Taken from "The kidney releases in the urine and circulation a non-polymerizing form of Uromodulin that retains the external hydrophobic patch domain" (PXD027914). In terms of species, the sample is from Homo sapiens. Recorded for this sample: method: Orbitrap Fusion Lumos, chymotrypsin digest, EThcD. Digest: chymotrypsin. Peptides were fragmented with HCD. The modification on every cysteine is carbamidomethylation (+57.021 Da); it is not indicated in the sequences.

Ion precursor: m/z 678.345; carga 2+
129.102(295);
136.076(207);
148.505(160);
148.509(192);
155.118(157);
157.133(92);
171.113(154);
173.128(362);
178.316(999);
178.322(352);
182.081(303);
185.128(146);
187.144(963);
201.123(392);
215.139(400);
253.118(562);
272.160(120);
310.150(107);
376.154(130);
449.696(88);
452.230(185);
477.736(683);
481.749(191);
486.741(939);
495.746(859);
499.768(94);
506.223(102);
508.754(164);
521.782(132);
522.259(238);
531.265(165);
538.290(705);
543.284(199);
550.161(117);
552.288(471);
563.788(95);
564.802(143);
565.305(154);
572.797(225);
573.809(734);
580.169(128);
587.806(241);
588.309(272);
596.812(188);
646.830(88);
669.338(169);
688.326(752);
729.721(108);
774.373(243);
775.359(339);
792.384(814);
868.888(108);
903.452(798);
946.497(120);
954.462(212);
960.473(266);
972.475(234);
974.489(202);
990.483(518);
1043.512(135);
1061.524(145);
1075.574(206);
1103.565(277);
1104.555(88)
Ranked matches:
  TISRDDSKSIAY [0.99]
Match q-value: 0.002 | Order not shown by the fragments: T1-I2, S3-D6
Marked peaks:
136.076 imm Y
157.133 IA-CO internal
173.128 IS-CO internal
182.081 y1
185.128 IA internal
187.144 a2
201.123 IS internal
215.139 b2
253.118 y2
272.160 SIA internal
452.230 b8++
486.741 b9-H2O++
495.746 b9++
543.284 b10-H2O++
552.288 b10++
587.806 b11++
588.309 b11++ iso1
669.338 prec-H2O++
688.326 b6
775.359 b7
903.452 b8
972.475 b9-H2O
990.483 b9
1075.574 a10
1103.565 b10